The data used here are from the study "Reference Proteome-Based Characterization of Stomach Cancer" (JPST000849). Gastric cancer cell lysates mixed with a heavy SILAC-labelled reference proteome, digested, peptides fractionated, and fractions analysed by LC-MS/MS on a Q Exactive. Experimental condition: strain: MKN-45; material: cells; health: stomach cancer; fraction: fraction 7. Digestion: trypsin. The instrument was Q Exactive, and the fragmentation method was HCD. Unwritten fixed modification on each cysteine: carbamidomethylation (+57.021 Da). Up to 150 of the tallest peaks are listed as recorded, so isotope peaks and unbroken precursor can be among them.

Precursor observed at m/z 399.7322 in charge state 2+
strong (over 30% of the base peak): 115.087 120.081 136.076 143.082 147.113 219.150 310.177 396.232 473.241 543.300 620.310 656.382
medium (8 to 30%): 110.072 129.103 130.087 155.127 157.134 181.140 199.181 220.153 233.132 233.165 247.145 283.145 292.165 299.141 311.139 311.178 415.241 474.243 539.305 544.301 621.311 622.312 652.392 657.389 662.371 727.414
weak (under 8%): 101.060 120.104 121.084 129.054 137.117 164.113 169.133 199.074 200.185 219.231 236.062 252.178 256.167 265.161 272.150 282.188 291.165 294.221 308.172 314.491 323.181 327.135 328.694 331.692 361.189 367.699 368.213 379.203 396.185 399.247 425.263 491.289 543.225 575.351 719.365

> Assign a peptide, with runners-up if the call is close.
AALFNTR(+6.02)
Chance of being right: 99%
Also possible: nothing close

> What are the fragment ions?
{"115.087": "a2", "120.081": "immonium F", "121.084": "immonium F iso1", "143.082": "b2", "164.113": "y1-NH3", "181.140": "y1", "256.167": "b3", "265.161": "y2-NH3", "272.150": "y4^2+", "282.188": "y2", "328.694": "y5^2+", "379.203": "y3-NH3", "396.232": "y3", "543.300": "y4", "544.301": "y4 iso1", "656.382": "y5", "657.389": "y5 iso1", "727.414": "y6"}

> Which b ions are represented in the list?
b2 and b3.

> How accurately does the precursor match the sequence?
The calculated m/z equals 399.7318; accordingly, the error equals +0.9 ppm.

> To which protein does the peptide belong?
Exosome complex component RRP42 (EXOSC7, Q15024), residues 158 to 164.